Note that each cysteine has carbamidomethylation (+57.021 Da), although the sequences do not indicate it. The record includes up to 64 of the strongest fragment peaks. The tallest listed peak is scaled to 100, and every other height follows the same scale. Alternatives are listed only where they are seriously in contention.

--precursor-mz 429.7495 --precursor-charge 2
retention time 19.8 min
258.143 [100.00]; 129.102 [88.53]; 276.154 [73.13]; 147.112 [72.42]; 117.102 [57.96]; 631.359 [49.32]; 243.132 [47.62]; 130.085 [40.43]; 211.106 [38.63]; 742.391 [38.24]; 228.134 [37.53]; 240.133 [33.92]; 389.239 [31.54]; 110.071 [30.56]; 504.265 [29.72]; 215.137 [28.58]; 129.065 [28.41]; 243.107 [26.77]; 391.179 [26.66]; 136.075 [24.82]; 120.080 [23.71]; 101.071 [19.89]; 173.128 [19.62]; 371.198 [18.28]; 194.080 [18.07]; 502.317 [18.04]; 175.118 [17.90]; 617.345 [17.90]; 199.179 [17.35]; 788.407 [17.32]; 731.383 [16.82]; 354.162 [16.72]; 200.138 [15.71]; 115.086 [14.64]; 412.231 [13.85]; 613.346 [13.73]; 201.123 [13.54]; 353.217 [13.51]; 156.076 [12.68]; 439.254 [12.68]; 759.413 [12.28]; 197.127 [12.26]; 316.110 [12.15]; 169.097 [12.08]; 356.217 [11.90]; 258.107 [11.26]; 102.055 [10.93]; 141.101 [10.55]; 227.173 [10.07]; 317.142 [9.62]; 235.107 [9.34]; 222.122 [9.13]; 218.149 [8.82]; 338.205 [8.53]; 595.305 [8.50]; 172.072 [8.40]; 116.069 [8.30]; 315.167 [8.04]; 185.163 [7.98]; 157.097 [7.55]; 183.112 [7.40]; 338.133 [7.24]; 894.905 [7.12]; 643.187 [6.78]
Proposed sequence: VQELLEK (tentative, 60%); else VQELIEK (doubtful, 35%)
Mass alone cannot separate the I and L versions.
Assignments (top candidate): immonium Q 101.071, immonium E 102.055, y1-H2O+ 129.102, y1-NH3+ 130.085, y1+ 147.112, a2+ 200.138, b2-NH3+ 211.106, b2+ 228.134, y2-H2O+ 258.143, y2+ 276.154, internal ELL-H2O 338.205, internal ELL 356.217, y3+ 389.239, y4+ 502.317, y5-H2O+ 613.346, y5+ 631.359, y6-NH3+ 742.391, y6+ 759.413

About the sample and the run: The sample under study is from Saccharomycopsis capsularis. Sample conditions: strain: CBS7262; material: cells; time: vegetative growth, 3 days; medium: YPD agar. Peptides were produced with trypsin as the protease. Fragment spectra were generated by HCD and measured on Q Exactive.